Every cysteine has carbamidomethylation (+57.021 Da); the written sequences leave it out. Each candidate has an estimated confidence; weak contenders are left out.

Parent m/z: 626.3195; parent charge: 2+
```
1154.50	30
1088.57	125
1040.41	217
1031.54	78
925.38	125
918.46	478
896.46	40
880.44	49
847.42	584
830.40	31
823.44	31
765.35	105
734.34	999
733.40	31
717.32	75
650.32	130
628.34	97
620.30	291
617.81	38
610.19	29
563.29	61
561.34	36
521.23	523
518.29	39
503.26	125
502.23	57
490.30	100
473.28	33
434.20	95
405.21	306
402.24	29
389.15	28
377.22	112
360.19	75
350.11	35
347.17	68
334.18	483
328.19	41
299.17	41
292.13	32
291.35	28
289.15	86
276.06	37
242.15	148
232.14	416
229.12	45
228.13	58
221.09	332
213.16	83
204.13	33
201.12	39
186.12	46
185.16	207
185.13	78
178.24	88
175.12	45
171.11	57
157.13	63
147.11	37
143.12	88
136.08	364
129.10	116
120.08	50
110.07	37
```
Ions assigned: 175.12 [y1], 232.14 [y2], 347.17 [y3], 434.20 [y4], 521.23 [y5], 620.30 [y6], 734.34 [y7], 847.42 [y8], 918.46 [y9], 1031.54 [y10], 1088.57 [y11], 221.09 [b2], 334.18 [b3], 405.21 [b4], 518.29 [b5], 717.32 [y7-NH3], 830.40 [y8-NH3], 377.22 [a4], 490.30 [a5], 143.12 [GL-CO internal], 157.13 [LA-CO internal], 171.11 [GL internal], 185.13 [LA internal], 228.13 [IN internal], 242.15 [GLA internal], 299.17 [AIN internal], 136.08 [immonium Y]
Top candidate: YGLAINVSSDGR [0.99]
Calculated mass: 1250.6255 Da; Cleavages seen: 11 of 11; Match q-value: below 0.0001; Observed mass: 1250.624 Da; Order not shown by the fragments: none
Probable co-eluting peptide: VLDCDFGVDGR [z=2] - 213.16 [b2], 328.19 [b3], 503.26 [y5], 650.32 [y6], 765.35 [y7], 925.38 [y8], 1040.41 [y9]

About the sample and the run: The sample derives from Prevotella intermedia ATCC 25611 = DSM 20706. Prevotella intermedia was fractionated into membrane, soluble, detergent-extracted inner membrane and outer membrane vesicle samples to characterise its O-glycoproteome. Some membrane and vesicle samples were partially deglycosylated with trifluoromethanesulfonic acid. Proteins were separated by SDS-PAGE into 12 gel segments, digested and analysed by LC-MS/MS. Recorded for this sample: strain: ATCC 25611. Cleavage enzyme: trypsin. Note that the instrument was Orbitrap Fusion Lumos.